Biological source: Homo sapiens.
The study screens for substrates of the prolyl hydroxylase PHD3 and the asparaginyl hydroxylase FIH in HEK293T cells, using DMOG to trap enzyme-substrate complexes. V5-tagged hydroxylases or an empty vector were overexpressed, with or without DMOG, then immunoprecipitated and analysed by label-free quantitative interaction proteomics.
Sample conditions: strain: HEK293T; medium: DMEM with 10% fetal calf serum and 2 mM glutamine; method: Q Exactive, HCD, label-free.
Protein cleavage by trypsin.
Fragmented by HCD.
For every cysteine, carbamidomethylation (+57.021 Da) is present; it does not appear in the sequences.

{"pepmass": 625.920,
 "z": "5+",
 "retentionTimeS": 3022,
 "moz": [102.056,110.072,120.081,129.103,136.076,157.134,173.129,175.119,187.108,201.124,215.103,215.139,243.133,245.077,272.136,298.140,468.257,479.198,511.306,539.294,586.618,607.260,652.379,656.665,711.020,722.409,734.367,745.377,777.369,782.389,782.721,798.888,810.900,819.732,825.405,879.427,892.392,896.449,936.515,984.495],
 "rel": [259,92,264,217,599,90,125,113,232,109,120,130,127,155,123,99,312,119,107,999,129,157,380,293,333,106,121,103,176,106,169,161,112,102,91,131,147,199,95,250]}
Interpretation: RDPVALEDVYPIHMILENKDGIQGSCR
Confidence: strong
Modifications: only the fixed ones
Elemental formula: C134H217N39O43S2
Share of listed intensity explained: 78%
Neutral mass: 3124.564 Da
Order not shown by the fragments: R1-D2, P3-V4, P11-I12, I15-K19, G21-I22, Q23-C26
Identified fragments:
ion	m/z
immonium E	102.06
immonium H	110.07
immonium Y	136.08
y1	175.12
internal-DV-CO	187.11
internal-DV	215.10
internal-LE-CO	215.14
internal-LE	243.13
internal-ED	245.08
b2	272.14
b4	468.26
b5	539.29
y15(3+)	586.62
y5	607.26
b6	652.38
y17(3+)	656.67
y18(3+)	711.02
y13(2+)	745.38
y7	777.37
y20(3+)	782.39
y20(3+) iso1	782.72
y14(2+)	810.90
y21(3+)	825.41
y15(2+)	879.43
y8	892.39
b8	896.45
y17(2+)	984.50